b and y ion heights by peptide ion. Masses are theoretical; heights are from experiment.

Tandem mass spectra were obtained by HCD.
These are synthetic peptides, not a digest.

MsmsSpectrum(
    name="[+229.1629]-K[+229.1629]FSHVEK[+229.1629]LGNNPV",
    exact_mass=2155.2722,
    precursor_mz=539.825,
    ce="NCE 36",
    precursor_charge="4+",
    mass=[215.1390,294.2177,320.2007,329.1819,353.2235,367.7519,396.2377,411.2679,479.7974,515.3236,529.3316,553.0183,572.0255,593.8528,610.0398,648.0541,821.5286],
    intensity=[61,2,3,1,1,2,7,7,39,22,10,11,11,7,55,100,1],
    assignment=["y2","b1++","b4+++","y3","b5+++","b2++","b6+++","b3++","b4++","b7+++","b5++","b8+++","b9+++","b6++","b10+++","b11+++","b3"]
)

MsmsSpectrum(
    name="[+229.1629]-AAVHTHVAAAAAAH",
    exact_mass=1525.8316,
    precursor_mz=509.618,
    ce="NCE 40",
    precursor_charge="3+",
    mass=[156.0768,227.1139,298.1510,301.2073,304.6895,355.2133,369.1881,372.2444,423.7428,471.3128,473.2770,508.7956,511.2623,544.3141,579.8327,582.2994,608.3718,615.3513,709.4194],
    intensity=[100,24,7,6,9,11,5,32,33,50,29,29,3,30,16,9,24,5,18],
    assignment=["y1","y2","y3","b1","b4++","b5++","y4","b2","b6++","b3","b7++","b8++","y6","b9++","b10++","y7","b4","b11++","b5"]
)

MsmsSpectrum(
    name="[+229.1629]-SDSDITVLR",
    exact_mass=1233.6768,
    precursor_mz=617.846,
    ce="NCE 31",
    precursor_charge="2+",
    mass=[175.1190,288.2030,317.2022,432.2292,488.3191,601.4032,634.2881,747.3722,803.4622,848.4199,918.4891,947.4883,1060.5724],
    intensity=[55,5,5,27,5,91,100,23,36,41,9,36,18],
    assignment=["y1","y2","b1","b2","y4","y5","b4","b5","y7","b6","y8","b7","b8"]
)

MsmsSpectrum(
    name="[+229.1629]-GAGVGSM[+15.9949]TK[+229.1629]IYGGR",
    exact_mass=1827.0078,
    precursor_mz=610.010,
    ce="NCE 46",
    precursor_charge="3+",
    mass=[175.1190,232.1404,287.1917,289.1619,358.2288,415.2502,452.2252,461.7872,512.3110,514.3187,565.3093,571.3401,632.3602,658.3721],
    intensity=[100,13,35,24,33,77,33,75,12,34,20,35,6,20],
    assignment=["y1","y2","b1","y3","b2","b3","y4","y6++","y7++","b4","y5","b5","b9++","b6"]
)

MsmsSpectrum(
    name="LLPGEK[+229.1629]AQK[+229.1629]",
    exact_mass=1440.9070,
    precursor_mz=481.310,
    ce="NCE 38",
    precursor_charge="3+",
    mass=[227.1754,376.2757,466.8183,504.3343,531.3396,559.8503,575.3714,608.3767],
    intensity=[6,35,22,17,18,83,16,100],
    assignment=["b2","y1","y4++","y2","y5++","y6++","y3","y7++"]
)

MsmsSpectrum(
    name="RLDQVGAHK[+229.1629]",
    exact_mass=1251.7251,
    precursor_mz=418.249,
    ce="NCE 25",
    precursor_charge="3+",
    mass=[257.1426,257.1710,292.6895,306.6768,321.2003,335.1876,370.7345,376.2757,385.2194,434.7637,439.2356,492.2772,513.2780,513.3347,548.8193,584.3718,612.3464,641.3932,669.3679,740.4050],
    intensity=[5,100,20,7,21,8,3,70,26,6,13,5,31,28,14,16,11,22,32,60],
    assignment=["b4++","y2++","y3++","b5++","y4++","b6++","y5++","y1","b3","y6++","b8++","y7++","b4","y2","y8++","y3","b5","y4","b6","b7"]
)